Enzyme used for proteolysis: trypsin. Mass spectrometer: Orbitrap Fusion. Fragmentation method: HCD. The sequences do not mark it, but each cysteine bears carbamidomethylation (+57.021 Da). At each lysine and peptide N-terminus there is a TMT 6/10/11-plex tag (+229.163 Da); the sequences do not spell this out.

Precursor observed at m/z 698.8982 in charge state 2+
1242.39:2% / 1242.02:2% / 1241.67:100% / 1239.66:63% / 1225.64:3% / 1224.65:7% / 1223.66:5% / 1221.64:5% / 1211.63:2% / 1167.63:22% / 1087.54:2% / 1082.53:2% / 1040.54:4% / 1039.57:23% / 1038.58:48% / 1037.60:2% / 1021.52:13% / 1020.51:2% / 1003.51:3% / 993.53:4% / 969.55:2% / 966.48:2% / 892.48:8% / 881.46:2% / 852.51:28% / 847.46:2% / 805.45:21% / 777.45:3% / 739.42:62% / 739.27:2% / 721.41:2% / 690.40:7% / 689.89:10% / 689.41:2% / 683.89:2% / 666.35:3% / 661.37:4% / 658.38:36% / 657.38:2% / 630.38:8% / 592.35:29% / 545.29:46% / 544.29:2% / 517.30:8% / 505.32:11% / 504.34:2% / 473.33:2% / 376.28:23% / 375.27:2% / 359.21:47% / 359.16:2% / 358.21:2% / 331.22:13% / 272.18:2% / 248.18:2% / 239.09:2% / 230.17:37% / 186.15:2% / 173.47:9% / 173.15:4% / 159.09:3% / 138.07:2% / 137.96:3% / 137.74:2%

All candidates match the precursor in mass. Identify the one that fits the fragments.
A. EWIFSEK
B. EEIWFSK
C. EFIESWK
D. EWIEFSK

Result: A, EWIFSEK. Matched b and y ions per candidate: 12 for A, 4 for B, 4 for C and 8 for D.

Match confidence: high, 99%
Labelled peaks: 159.09 [imm(W)]; 230.17 [tag ion]; 331.22 [a1]; 359.21 [b1]; 376.28 [y1]; 505.32 [y2]; 517.30 [a2]; 545.29 [b2]; 592.35 [y3]; 630.38 [a3]; 658.38 [b3]; 689.89 [precursor-18^2+]; 721.41 [y4-18]; 739.42 [y4]; 777.45 [a4]; 805.45 [b4]; 852.51 [y5]; 892.48 [b5]; 993.53 [a6]; 1003.51 [b6-18]; 1021.52 [b6]; 1038.58 [y6]